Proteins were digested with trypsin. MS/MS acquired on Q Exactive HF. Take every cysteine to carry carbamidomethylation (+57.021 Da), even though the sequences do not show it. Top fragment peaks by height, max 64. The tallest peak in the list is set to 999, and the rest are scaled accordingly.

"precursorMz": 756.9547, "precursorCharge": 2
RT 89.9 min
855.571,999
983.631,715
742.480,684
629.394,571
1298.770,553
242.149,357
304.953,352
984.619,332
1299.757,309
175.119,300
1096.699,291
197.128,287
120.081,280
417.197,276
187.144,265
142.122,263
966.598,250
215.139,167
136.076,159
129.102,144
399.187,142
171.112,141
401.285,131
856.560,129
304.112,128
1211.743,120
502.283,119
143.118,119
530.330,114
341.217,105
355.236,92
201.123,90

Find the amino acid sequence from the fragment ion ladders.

The neutral mass calculated from the precursor m/z 756.9547 and charge 2+ is 1511.895 Da.

y series read C-terminus first; origin at water plus a proton (19.018):
y1 175.119: +156.101 = R
y3 401.285: +226.166 = perhaps L/I + L/I
y4 530.330: +129.045 = E
y5 629.394: +99.064 = V
y6 742.480: +113.086 = L/I
y7 855.571: +113.091 = L/I
y8 983.631: +128.060 = Q
y9 1096.699: +113.068 = L/I
y10 1211.743: +115.044 = D
y11 1298.770: +87.027 = S
Spacing between the final y ion and MH+: 214.13 = a gap consistent with L/I + T

b series, reading in from the N-terminus, initial value a proton (1.007):
b2 215.139: +214.132 = a gap consistent with L/I + T
b4 417.197: +202.058 = a gap consistent with A + M, or D + S

Result: [gap 214.132]SDLQLLVE[gap 226.166]R, incomplete where a mass is shown. I and L are not distinguished.

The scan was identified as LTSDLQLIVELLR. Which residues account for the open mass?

The gap of 214.132 is LT, calculated 214.132.
The gap of 226.166 is LL, calculated 226.168.
Calculated mass 1511.892 Da; observed 1511.895 Da.

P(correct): 0.99
Fragment assignments:
- 175.12: y1
- 401.29: y3
- 530.33: y4
- 629.39: y5
- 742.48: y6
- 855.57: y7
- 983.63: y8
- 1096.70: y9
- 1211.74: y10
- 1298.77: y11
- 215.14: b2
- 417.20: b4
- 966.60: y8-NH3
- 197.13: b2-H2O
- 399.19: b4-H2O
- 187.14: a2
- 242.15: LQ internal
- 304.11: TSD internal
- 355.24: LQL internal